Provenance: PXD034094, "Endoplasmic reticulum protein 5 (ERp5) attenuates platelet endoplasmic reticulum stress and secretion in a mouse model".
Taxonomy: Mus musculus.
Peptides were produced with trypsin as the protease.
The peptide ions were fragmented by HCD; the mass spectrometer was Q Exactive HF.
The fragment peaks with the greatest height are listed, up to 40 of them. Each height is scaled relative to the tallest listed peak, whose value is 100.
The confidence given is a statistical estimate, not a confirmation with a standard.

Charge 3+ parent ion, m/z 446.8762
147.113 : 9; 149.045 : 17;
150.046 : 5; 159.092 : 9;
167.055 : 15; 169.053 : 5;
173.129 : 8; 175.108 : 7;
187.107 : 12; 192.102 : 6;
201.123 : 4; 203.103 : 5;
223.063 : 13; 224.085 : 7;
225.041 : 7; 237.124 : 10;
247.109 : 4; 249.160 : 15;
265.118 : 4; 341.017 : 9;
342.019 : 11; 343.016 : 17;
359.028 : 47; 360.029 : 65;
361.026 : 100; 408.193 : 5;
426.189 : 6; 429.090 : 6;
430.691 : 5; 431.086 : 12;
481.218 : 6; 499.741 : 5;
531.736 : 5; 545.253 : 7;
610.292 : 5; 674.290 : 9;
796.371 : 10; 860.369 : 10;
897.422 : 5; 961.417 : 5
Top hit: IYTTWEHNM(+15.99)K
Match confidence: 99%
Elemental formula: C60H87N15O18S; Monoisotopic mass: 1337.6074 Da; Share of listed intensity explained: 21%; Backbone bonds with an ion: 7 of 9; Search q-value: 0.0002; Source protein: Apolipoprotein B-100 (Apob, E9Q414); Residues: 3554-3563; Protein's organism: Mus musculus; Order not shown by the fragments: I1-Y2, N8-M9
Peak identities: a(2) (249.160); y(6) (860.369); y(6)-CH4SO (796.371); y(1) (147.113); y(5) (674.290); W immonium (159.092); y(4) (545.253); y(7)^2 (481.218); y(7)-CH4SO (897.422); y(6)^2 (430.691); y(3) (408.193); y(8)-CH4SO^2 (499.741); y(8)^2 (531.736); y(7) (961.417); y(5)-CH4SO (610.292)